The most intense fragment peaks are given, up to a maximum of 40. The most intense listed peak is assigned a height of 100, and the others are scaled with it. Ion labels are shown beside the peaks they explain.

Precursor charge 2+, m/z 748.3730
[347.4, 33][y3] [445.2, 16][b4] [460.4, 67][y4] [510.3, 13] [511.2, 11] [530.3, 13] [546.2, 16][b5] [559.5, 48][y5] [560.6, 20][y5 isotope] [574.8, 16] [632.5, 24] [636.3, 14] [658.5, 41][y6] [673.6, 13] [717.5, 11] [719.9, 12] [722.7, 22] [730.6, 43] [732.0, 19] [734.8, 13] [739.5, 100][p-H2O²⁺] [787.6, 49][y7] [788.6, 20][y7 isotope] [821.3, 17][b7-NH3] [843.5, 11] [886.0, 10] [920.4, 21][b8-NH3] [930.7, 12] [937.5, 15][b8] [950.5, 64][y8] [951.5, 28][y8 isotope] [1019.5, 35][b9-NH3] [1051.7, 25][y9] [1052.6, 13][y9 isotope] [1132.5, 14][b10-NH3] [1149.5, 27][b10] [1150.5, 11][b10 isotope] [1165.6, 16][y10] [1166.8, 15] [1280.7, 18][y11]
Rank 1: TNDNTYEVVITAR, 99%
Precursor error: +0.0 ppm
Share of listed intensity explained: 73%
Backbone bonds with an ion: 9 of 12

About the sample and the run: Species in the dataset: Bathymodiolus thermophilus and Bathymodiolus azoricus. The sample: material: gill tissue. enzyme=trypsin. Low-resolution MS/MS; allow 0.5 m/z on fragment masses.